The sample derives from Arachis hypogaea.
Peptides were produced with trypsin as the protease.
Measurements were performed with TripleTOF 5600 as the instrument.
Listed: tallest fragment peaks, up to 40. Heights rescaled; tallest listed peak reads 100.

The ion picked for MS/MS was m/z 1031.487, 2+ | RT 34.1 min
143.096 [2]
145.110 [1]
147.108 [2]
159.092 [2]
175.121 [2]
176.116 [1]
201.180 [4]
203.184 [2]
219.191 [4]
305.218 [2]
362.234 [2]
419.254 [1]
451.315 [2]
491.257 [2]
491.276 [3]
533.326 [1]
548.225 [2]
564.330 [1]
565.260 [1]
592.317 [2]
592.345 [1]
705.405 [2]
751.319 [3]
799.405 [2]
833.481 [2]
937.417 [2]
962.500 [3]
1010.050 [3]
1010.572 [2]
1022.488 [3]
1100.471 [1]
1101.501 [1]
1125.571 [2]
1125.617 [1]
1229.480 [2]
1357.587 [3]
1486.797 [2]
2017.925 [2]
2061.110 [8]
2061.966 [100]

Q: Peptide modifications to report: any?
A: Yes, it bears an iTRAQ 8-plex tag on the N-terminus and carbamidomethylation on C10.

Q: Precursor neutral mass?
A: 2060.959 Da, from (m/z − 1.00728) × 2.

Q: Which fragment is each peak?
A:
y1 +R: 175.121
y5: 751.319
y7 +YW: 1100.471
y8 +E: 1229.480
y9 +Q: 1357.587
b1 +(itraq8)-G: 362.234
b2 +E: 491.276
b3 +T: 592.317
b4 +L: 705.405
b5 +Q: 833.481
b6 +E: 962.500
b7 +Y: 1125.571
a3: 564.330
prec-H2O++: 1022.488
prec: 2061.966
imm(W): 159.092

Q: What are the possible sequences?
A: (itraq8)-GETLQEYWWC(cam)TER (prob. 99%)

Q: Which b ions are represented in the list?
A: b1, b2, b3, b4, b5, b6 and b7.

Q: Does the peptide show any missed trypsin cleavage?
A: None.